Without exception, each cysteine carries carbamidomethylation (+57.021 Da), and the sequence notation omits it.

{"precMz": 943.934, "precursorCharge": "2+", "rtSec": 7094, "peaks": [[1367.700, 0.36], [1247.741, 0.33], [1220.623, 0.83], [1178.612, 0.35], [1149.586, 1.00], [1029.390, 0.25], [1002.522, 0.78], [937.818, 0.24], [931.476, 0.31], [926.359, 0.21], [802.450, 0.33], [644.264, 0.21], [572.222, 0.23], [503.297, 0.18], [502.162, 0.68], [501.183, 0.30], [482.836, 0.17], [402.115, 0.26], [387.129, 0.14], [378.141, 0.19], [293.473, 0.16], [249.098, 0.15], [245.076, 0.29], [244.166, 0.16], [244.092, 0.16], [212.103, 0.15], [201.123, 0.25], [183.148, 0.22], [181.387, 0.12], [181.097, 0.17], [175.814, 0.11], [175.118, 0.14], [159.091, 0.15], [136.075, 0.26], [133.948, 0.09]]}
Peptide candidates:
1) EM[Oxidation]QDFAFAEVAENTIR (0.99)
Molecular formula: C81H123N21O29S
Intensity explained: 49%
Backbone bonds with an ion: 8 of 15
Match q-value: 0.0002
Observed mass: 1885.853 Da
Stretches of unproven order: E1-D4, V10-E12, N13-I15
Fragment matches: 1149.586 -> y10+ | 1220.623 -> y11+ | 1002.522 -> y9+ | 502.162 -> b4-H2O+ | 1367.700 -> y12+ | 802.450 -> y7+ | 931.476 -> y8+ | 503.297 -> y4+ | 244.092 -> internal QD | 387.129 -> b3-H2O+ | 175.118 -> y1+

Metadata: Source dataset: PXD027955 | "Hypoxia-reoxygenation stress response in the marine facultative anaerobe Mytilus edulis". Sample from Mytilus edulis. Experimental condition: material: digestive gland mitochondria; extract: phosphoprotein enrichment; treatment: normoxic control. The sample was digested using trypsin. The instrument was Q Exactive.